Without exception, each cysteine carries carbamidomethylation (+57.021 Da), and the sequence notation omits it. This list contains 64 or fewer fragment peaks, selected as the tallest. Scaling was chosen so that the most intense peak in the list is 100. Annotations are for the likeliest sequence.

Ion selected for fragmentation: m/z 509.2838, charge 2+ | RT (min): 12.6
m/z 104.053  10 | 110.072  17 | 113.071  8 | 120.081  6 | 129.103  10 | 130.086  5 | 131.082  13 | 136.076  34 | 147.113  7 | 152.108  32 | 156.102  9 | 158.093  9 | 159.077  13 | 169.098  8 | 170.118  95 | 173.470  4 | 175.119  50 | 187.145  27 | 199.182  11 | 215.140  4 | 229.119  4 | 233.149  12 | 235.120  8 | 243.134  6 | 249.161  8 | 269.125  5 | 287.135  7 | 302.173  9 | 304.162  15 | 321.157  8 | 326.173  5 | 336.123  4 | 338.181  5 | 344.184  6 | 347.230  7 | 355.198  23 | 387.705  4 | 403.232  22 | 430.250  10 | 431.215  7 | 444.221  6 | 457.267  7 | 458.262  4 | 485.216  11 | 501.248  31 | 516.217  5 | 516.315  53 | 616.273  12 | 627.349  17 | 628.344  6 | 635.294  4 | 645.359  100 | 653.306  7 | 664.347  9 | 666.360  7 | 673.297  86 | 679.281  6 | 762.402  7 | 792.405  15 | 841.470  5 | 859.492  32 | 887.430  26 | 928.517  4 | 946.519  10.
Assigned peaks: 131.082 -> a(2), 158.093 -> y(1)-NH3, 159.077 -> b(2), 175.119 -> y(1), 287.135 -> y(2)-NH3, 304.162 -> y(2), 355.198 -> b(3)-H2O, 403.232 -> y(3), 430.250 -> y(6)²⁺, 431.215 -> int. SK(hib)E, 457.267 -> int. K(hib)EL, 516.315 -> y(4), 627.349 -> y(5)-H2O, 645.359 -> y(5), 859.492 -> y(6), 928.517 -> y(7)-H2O, 946.519 -> y(7)
Call: ASK(hib)ELVER
Chance of being right: 90%
Molecular formula: C43H76N12O16
Theoretical neutral mass: 1016.5502 Da
Error: +2.8 ppm
Intensity explained: 38%
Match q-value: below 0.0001
Source protein: Eukaryotic translation initiation factor 3 subunit B (Eif3b, Q8JZQ9)
Species: Mus musculus
Observed mass: 1016.553 Da

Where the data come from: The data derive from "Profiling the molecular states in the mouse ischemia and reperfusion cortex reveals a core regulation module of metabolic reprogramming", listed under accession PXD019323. Sample: Mus musculus. The enzyme used for digestion was trypsin. For these measurements the instrument was Q Exactive Plus and fragmentation was done by HCD.